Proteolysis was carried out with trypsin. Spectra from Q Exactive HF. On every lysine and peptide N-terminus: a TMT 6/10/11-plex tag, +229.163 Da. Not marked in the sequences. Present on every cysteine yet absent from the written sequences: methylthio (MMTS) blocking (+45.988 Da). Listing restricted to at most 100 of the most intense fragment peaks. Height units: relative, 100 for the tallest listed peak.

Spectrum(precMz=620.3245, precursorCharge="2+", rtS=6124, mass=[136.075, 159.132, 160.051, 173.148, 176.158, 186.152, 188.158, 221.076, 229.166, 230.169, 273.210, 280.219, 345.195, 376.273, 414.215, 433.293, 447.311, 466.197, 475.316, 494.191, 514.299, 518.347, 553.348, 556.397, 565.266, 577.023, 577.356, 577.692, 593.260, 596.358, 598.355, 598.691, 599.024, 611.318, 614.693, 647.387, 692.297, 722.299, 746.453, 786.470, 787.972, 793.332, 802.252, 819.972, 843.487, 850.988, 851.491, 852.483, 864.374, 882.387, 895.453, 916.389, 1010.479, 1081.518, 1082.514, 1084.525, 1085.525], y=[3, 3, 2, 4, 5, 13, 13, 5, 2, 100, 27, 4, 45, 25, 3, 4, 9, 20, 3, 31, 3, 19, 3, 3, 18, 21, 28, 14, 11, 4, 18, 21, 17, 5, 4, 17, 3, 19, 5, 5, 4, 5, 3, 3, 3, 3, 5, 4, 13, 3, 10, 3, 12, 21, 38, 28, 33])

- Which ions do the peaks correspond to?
  230.17 = tag ion, 345.20 = b1, 376.27 = y1, 447.31 = y2, 466.20 = a2, 494.19 = b2, 518.35 = y3, 565.27 = a3, 593.26 = b3, 611.32 = p-H2O²⁺, 647.39 = y4, 722.30 = b4, 746.45 = y5, 793.33 = b5, 864.37 = b6, 895.45 = y6

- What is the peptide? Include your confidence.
  DCVEAAK
Confidence: 99%

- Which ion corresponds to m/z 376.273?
  Ion y1 is the peak at m/z 376.273: the last residue (K), charge 1+.

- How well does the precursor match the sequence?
  The computed m/z is 620.3275; the error is therefore -4.9 ppm.